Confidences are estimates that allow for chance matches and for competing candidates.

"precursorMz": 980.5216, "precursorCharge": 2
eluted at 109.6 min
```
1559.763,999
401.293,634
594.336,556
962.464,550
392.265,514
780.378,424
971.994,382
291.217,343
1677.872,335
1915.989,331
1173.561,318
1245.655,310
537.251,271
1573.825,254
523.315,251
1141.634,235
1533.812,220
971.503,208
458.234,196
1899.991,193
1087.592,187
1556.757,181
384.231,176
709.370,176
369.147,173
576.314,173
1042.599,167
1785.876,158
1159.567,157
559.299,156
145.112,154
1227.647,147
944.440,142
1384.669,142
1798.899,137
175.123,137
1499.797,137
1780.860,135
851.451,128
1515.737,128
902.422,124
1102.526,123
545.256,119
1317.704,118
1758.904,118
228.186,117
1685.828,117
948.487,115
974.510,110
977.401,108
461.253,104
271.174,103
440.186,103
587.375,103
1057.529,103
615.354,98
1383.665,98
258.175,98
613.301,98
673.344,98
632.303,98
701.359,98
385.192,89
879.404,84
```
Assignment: (+144.10)-LEGDRASTQGWVDLLR (0.90)
PTMs: an iTRAQ 4-plex tag on the N-terminus; Theoretical neutral mass: 1959.0296 Da; Bond coverage: 7 of 15; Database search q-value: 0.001; Protein match: Ribulose bisphosphate carboxylase large chain 1 (cbbL1, B7JB30); Location: 328-343; Protein's organism: Acidithiobacillus ferrooxidans; Stretches of unproven order: L1-E2, G3-R5, A6-S7, Q9-G10, V12-D13, L14-R16
Marked peaks:
mz,ion
145.112,cleaved tag
271.174,y(2)-NH3
401.293,y(3)
673.344,b(11)^2
780.378,b(13)^2
971.503,precursor-H2O^2
971.994,precursor-NH3^2
974.510,b(8)
1087.592,y(9)
1159.567,b(10)
1227.647,y(11)-H2O
1245.655,y(11)
1556.757,y(14)-NH3
1559.763,b(13)
1573.825,y(14)
1685.828,y(15)-NH3

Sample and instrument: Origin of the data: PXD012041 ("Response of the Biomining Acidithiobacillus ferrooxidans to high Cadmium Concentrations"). Sample origin: Acidithiobacillus ferrooxidans ATCC 53993. Conditions of this sample: strain: ATCC 53993; material: cells; itraq mix: control (114), adapted to 100 mM CdSO4 (115), 60 min shock in 75 mM CdSO4 (116). Digestion of the proteins employed trypsin. The instrument used was TripleTOF 5600.